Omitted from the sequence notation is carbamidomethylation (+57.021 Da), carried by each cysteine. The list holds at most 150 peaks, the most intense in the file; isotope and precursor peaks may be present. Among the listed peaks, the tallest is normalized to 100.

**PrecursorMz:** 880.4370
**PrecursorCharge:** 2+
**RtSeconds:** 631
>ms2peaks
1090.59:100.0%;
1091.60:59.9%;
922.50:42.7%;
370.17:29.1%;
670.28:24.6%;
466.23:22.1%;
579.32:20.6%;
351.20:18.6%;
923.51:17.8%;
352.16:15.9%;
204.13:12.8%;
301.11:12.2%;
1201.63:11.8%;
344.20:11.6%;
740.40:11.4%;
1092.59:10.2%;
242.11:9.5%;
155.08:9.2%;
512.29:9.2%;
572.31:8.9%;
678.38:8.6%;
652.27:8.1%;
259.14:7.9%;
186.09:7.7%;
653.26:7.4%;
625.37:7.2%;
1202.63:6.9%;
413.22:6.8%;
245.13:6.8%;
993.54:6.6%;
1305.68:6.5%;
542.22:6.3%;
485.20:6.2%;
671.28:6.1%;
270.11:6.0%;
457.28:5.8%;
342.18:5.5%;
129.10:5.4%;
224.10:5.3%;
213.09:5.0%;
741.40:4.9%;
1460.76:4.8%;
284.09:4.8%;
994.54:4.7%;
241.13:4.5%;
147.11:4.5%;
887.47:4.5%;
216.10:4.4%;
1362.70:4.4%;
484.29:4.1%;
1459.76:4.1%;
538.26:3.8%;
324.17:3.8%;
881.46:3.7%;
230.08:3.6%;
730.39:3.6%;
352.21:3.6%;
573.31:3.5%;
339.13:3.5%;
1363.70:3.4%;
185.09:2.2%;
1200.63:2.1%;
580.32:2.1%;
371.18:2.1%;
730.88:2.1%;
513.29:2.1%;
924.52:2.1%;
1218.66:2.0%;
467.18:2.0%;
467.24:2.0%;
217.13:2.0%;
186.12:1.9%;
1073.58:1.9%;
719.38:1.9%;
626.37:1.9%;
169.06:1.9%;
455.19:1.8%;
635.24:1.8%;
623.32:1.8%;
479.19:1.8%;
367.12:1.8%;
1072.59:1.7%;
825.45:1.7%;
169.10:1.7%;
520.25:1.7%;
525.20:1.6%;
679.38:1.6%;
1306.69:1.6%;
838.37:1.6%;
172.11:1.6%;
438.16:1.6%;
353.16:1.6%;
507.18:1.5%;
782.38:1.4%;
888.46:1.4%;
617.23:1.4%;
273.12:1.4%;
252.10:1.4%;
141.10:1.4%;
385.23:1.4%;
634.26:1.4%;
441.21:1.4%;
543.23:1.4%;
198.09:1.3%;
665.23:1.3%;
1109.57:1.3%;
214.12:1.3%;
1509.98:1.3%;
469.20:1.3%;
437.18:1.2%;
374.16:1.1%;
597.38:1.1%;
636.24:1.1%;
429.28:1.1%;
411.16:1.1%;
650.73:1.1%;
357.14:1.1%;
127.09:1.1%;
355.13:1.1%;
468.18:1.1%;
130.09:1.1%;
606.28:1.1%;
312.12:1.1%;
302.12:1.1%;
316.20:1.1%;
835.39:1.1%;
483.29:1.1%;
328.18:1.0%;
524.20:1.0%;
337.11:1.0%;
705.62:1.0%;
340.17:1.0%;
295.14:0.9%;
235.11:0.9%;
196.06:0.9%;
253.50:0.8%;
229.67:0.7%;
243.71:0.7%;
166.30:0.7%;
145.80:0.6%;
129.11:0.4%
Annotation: 147.11 = y1 +K | 204.13 = y2 +G | 351.20 = y3 +F | 466.23 = y4 +D | 579.32 = y5 +I | 678.38 = y6 +V | 825.45 = y7 +F | 922.50 = y8 +P | 993.54 = y9 +A | 1090.59 = y10 +P | 1218.66 = y11 +Q | 1305.68 = y12 +S | 1362.70 = y13 +G | 1459.76 = y14 +P | 730.39 = y14²⁺ | 186.09 = b2 +AN | 301.11 = b3 +D | 455.19 = b5 +PG | 542.22 = b6 +S | 670.28 = b7 +Q | 838.37 = b9 +PA | 129.10 = y1-H2O | 130.09 = y1-NH3 | 186.12 = y2-H2O | 1072.59 = y10-H2O | 1201.63 = y11-NH3 | 169.06 = b2-NH3 | 284.09 = b3-NH3 | 437.18 = b5-H2O | 438.16 = b5-NH3 | 525.20 = b6-NH3 | 652.27 = b7-H2O | 273.12 = a3 | 127.09 = PG-CO internal | 141.10 = PA-CO internal | 155.08 = PG internal | 169.10 = PA internal | 185.09 = DP-CO internal | 198.09 = SQ-H2O internal | 213.09 = DP internal | 216.10 = SQ internal | 217.13 = PF-CO internal | 224.10 = PGS-H2O internal | 230.08 = ND internal | 242.11 = PGS internal | 245.13 = PF internal | 270.11 = DPG internal | 328.18 = VID internal | 344.20 = PFV internal | 357.14 = DPGS internal | 370.17 = PGSQ internal | 413.22 = PAPF internal | 457.28 = PFVI internal | 512.29 = PAPFV internal | 538.26 = PGSQPA internal | 572.31 = PFVID internal | 625.37 = PAPFVI internal | 719.38 = PFVIDF internal | 302.12 = b3+i | 352.21 = y3+i | 371.18 = PGSQ internal+i | 467.24 = y4+i | 513.29 = PAPFV internal+i | 543.23 = b6+i | 573.31 = PFVID internal+i | 580.32 = y5+i | 626.37 = PAPFVI internal+i | 671.28 = b7+i | 679.38 = y6+i | 730.88 = y14²⁺+i | 923.51 = y8+i | 924.52 = y8+2i | 994.54 = y9+i | 1073.58 = y10-H2O+i | 1091.60 = y10+i | 1092.59 = y10+2i | 1202.63 = y11-NH3+i | 1306.69 = y12+i | 1363.70 = y13+i | 1460.76 = y14+i
Proposed sequence: ANDPGSQPAPFVIDFGK
Probability correct: 99%
Molecular formula: C80H118N20O25
Precursor error: +1.0 ppm
Matched intensity: 82%
Observed mass: 1758.859 Da

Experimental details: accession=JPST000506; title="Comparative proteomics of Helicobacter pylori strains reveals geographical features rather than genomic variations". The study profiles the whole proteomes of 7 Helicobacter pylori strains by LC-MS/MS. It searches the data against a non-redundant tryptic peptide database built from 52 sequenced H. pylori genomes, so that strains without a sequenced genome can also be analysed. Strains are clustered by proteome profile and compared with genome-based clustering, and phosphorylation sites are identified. Sample conditions: organism: Helicobacter pylori. Enzyme used for proteolysis: trypsin.